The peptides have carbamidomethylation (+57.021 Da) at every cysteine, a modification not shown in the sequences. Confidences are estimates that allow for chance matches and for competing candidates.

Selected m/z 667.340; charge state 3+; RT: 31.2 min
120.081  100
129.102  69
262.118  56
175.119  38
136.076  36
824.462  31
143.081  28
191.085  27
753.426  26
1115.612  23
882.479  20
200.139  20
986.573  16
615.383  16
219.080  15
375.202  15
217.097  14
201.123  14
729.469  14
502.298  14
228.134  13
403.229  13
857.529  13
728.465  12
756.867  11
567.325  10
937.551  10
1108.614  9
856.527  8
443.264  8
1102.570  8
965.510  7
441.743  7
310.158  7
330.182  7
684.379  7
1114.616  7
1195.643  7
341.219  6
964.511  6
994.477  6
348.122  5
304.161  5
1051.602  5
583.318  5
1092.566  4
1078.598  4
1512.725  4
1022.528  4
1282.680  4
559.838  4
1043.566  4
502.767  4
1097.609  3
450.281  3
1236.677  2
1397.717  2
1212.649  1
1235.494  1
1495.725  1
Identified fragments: 175.119 y(1), 567.325 y(4), 753.426 y(6), 824.462 y(7), 937.551 y(8), 1108.614 y(10), 1195.643 y(11), 1282.680 y(12), 1512.725 y(14), 756.867 y(14)++, 262.118 b(2), 375.202 b(3), 200.139 internal NL-CO, 201.123 internal VT, 228.134 internal NL, 341.219 internal NLI, 120.081 immonium F, 136.076 immonium Y
Proposed sequence: FNLIDDSSGNLASVTYKR (0.99)
Mods: none | Calculated mass: 1999.0011 Da | Cleavages seen: 11 of 17 | Protein: Sodium-dependent neutral amino acid transporter B(0)AT2 (SLC6A15, Q9H2J7) | Residues: 642-659 | Organism: Homo sapiens | Observed mass: 1998.998 Da

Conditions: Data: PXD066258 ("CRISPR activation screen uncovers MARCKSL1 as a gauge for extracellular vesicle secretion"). Source species: Homo sapiens. The sample was digested using trypsin. Ions fragmented via HCD.